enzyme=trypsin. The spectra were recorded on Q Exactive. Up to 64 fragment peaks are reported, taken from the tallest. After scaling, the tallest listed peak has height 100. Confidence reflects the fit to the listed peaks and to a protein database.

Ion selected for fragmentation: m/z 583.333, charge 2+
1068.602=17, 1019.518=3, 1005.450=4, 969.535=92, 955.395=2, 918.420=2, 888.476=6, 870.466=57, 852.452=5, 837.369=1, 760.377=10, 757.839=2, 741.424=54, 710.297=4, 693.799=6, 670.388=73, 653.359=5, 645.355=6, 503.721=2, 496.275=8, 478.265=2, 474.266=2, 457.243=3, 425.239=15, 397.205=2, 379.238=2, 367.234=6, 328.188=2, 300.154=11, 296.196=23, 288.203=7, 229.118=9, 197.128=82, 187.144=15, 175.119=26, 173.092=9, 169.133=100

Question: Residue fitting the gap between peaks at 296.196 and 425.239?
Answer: Delta = 129.043; match: glutamate (E) (residue mass 129.043).

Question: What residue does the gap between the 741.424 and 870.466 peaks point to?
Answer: The gap amounts to 129.042; the matching residue is glutamate (E) at residue mass 129.043.

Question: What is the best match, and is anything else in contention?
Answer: PVVEAPVVAER
Reliability: 99%
Close rivals: none found

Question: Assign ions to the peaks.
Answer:
169.13 → a2
969.54 → y9
197.13 → b2
670.39 → y6
870.47 → y8
741.42 → y7
175.12 → y1
296.20 → b3
1068.60 → y10
425.24 → b4
300.15 → internal VEA
229.12 → internal VE
496.28 → b5
367.23 → internal APVV
852.45 → y8-H2O
653.36 → y6-NH3
457.24 → y4-NH3
397.21 → internal VEAP
328.19 → internal VVE
474.27 → y4
478.27 → b5-H2O

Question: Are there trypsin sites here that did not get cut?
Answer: No site was missed.

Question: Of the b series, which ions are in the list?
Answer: b2, b3, b4 and b5.